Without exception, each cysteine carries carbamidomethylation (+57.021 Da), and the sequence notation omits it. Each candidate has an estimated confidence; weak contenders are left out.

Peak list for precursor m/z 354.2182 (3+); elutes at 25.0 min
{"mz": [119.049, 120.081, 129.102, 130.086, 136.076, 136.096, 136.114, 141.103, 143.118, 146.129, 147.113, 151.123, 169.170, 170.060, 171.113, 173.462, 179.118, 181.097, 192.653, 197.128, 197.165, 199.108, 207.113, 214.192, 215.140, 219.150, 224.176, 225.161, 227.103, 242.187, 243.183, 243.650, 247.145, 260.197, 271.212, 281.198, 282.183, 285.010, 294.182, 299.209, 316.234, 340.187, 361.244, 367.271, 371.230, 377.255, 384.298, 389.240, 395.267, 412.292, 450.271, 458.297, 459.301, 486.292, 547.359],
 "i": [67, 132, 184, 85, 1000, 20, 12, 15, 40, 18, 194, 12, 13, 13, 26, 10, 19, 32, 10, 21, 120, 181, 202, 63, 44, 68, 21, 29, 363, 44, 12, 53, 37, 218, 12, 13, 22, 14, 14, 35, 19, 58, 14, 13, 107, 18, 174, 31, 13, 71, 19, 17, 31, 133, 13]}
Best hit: KIGIYPEIK
Posterior probability: 99%
Share of listed intensity explained: 75% | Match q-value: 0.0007 | Taxon: Fusobacterium nucleatum | Neutral mass: 1059.633 Da | Residues whose order the peaks leave open: K1-I2
Explained peaks: 129.102 is y1-H2O, 130.086 is y1-NH3, 136.076 is immonium Y, 141.103 is b3-H2O(2+), 143.118 is int IG-CO, 147.113 is y1, 171.113 is int IG, 199.108 is int PE-CO, 214.192 is a2, 224.176 is b2-H2O, 225.161 is b2-NH3, 227.103 is int PE, 242.187 is b2, 243.650 is y4(2+), 260.197 is y2, 271.212 is a3, 281.198 is b3-H2O, 282.183 is b3-NH3, 299.209 is b3, 340.187 is int PEI, 371.230 is y3-H2O, 384.298 is a4, 389.240 is y3, 395.267 is b4-NH3, 412.292 is b4, 486.292 is y4

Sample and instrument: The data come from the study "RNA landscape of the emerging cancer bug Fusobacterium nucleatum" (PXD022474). The sample analysed here came from Fusobacterium nucleatum subsp. nucleatum ATCC 23726. The sample: strain: ATCC 23726. Digested with trypsin. Recorded with HCD fragmentation (instrument: Orbitrap Fusion).